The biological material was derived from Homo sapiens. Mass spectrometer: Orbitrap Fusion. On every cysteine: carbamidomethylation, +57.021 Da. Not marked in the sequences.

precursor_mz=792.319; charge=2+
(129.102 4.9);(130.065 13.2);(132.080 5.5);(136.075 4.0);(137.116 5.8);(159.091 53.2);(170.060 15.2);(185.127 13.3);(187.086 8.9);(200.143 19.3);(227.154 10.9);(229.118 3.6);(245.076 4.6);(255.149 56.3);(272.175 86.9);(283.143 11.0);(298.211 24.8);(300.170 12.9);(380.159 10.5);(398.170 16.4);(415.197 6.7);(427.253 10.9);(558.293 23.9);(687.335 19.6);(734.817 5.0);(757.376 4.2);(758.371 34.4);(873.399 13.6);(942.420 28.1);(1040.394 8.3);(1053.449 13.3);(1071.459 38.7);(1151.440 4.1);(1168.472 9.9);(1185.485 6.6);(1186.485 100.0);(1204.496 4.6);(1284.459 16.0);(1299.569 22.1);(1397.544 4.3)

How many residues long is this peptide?
Number of residues: 12.

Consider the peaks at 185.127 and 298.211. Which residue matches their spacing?
Gap: 113.084 | Match: leucine or isoleucine (L/I) | Residue mass: 113.084

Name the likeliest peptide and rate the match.
WLDES(ph)DAEMELR(+10), probability 0.99

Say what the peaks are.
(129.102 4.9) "?";(130.065 13.2) "?";(132.080 5.5) "?";(136.075 4.0) "?";(137.116 5.8) "?";(159.091 53.2) "immonium W";(170.060 15.2) "?";(185.127 13.3) "y1";(187.086 8.9) "?";(200.143 19.3) "?";(227.154 10.9) "?";(229.118 3.6) "int LD";(245.076 4.6) "int DE";(255.149 56.3) "?";(272.175 86.9) "a2";(283.143 11.0) "?";(298.211 24.8) "y2";(300.170 12.9) "b2";(380.159 10.5) "?";(398.170 16.4) "?";(415.197 6.7) "b3";(427.253 10.9) "y3";(558.293 23.9) "y4";(687.335 19.6) "y5";(734.817 5.0) "?";(757.376 4.2) "?";(758.371 34.4) "y6";(873.399 13.6) "y7";(942.420 28.1) "y8-H3PO4";(1040.394 8.3) "y8";(1053.449 13.3) "?";(1071.459 38.7) "y9-H3PO4";(1151.440 4.1) "?";(1168.472 9.9) "?";(1185.485 6.6) "?";(1186.485 100.0) "y10-H3PO4";(1204.496 4.6) "?";(1284.459 16.0) "y10";(1299.569 22.1) "y11-H3PO4";(1397.544 4.3) "y11"

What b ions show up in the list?
b2 and b3.

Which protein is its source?
Very-long-chain (3R)-3-hydroxyacyl-CoA dehydratase 3 (HACD3, Q9P035), residues 110 to 121.

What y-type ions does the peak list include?
y1, y2, y3, y4, y5, y6, y7, y8, y10 and y11.